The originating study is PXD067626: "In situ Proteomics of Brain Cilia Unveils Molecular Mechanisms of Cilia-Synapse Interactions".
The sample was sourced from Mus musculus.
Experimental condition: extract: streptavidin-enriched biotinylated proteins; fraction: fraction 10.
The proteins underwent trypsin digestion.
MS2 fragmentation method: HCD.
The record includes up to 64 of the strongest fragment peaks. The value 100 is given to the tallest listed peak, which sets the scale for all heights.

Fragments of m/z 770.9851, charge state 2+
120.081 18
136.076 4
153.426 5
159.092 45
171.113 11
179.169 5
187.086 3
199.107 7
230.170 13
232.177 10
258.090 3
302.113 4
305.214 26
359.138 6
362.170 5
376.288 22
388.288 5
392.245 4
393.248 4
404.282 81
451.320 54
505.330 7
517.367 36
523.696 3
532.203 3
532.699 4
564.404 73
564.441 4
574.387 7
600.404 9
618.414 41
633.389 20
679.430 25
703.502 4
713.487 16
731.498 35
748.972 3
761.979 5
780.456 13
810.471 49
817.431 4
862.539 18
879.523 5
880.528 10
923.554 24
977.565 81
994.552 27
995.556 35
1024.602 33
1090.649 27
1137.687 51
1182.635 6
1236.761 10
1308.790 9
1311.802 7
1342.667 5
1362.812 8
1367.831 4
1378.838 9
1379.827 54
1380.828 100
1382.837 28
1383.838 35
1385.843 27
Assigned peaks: 404.282 = b1+ | 977.565 = b6+ | 564.404 = y2+ | 451.320 = y1+ | 1137.687 = y7+ | 810.471 = y4+ | 618.414 = b3+ | 517.367 = b2+ | 731.498 = b4+ | 1024.602 = y6+ | 1090.649 = b7+ | 305.214 = cleaved tag | 679.430 = y3+ | 923.554 = y5+ | 376.288 = a1+ | 862.539 = b5+ | 713.487 = b4-H2O+ | 600.404 = b3-H2O+ | 761.979 = precursor-H2O++ | 703.502 = a4+
Match: [TMTpro]-VLTIMDIK[TMTpro] - 99%
Calculated monoisotopic mass: 1539.9555 Da
Bond coverage: 7 of 7
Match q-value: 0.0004
From protein: AP-1 complex subunit gamma-1 (Ap1g1, P22892)
Organism: Mus musculus
Observed mass: 1539.956 Da
Peptide ends: one end was not made by the enzyme
Order taken from the database: none